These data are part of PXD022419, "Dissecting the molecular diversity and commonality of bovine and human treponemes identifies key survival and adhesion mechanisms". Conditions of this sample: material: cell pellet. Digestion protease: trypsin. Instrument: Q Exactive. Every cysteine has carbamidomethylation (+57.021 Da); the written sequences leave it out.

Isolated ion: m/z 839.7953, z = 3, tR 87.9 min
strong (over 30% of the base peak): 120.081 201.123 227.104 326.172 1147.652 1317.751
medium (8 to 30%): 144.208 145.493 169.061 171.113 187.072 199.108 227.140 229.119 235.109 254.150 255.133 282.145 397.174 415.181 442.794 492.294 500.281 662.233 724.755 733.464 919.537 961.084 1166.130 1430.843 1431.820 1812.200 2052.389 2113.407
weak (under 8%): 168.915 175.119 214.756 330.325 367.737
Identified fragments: 175.119 y1, 492.294 y4, 733.464 y6, 919.537 y8, 1147.652 y10, 1317.751 y12, 1430.843 y13, 187.072 b2, 415.181 b4, 169.061 b2-H2O, 282.145 b3-H2O, 397.174 b4-H2O, 171.113 int. GI, 199.108 int. PE-CO, 201.123 int. ID-CO, 227.104 int. PE, 229.119 int. ID, 235.109 int. SF, 326.172 int. DLP, 120.081 immonium F
Rank 1: EGIDLPEVSFIGILDADKIGFLR (confidence 0.90)
Modifications: none
Formula: C116H185N27O35
Calculated monoisotopic mass: 2516.3526 Da
Explained intensity: 70%
Backbone bonds with an ion: 9 of 22
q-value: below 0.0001
Observed mass: 2516.364 Da
Order not shown by the fragments: E1-G2, I3-D4, L5-F10, G12-I13, L14-D15, A16-D17, K18-I19, G20-L22